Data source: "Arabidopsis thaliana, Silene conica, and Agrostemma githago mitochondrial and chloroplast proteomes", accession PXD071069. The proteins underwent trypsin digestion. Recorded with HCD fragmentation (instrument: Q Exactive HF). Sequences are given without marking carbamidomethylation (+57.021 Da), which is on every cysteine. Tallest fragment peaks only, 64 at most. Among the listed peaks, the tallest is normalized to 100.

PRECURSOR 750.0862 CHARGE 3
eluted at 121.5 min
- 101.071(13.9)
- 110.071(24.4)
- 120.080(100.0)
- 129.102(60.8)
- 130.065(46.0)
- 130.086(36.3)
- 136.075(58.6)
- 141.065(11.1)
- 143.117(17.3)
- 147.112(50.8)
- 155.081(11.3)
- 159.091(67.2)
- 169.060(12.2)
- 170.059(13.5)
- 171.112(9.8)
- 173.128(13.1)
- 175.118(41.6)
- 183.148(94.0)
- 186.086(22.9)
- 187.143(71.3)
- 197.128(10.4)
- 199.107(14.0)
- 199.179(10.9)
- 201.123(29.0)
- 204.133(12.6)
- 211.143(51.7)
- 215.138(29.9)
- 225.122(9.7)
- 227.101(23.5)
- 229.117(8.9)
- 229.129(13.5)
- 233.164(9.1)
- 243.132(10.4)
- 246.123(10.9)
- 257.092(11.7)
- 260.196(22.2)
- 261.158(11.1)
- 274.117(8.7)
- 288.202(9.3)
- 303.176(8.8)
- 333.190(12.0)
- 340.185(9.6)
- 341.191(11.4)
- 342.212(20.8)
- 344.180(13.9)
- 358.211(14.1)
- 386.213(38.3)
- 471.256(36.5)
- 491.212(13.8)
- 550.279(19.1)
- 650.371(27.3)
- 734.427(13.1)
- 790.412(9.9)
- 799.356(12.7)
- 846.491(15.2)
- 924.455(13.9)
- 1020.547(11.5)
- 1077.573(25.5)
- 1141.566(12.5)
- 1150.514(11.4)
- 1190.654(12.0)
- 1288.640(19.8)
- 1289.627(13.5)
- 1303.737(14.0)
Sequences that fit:
1) TLELGGQFVLLGSSPVPHIQR 99%
Modifications: none | Calculated monoisotopic mass: 2247.2376 Da | Explained intensity: 28% | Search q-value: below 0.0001 | Precursor neutral mass: 2247.237 Da | Residues whose order the peaks leave open: T1-L2, L4-V9, P15-V16, P17-I19
Fragment ions: 101.071 = imm(Q), 110.071 = imm(H), 120.080 = imm(F), 175.118 = y1, 187.143 = a2, 197.128 = b2-H2O, 215.138 = b2, 303.176 = y2, 344.180 = b3, 650.371 = y5, 846.491 = y7, 1020.547 = y9, 1077.573 = y10, 1190.654 = y11, 1303.737 = y12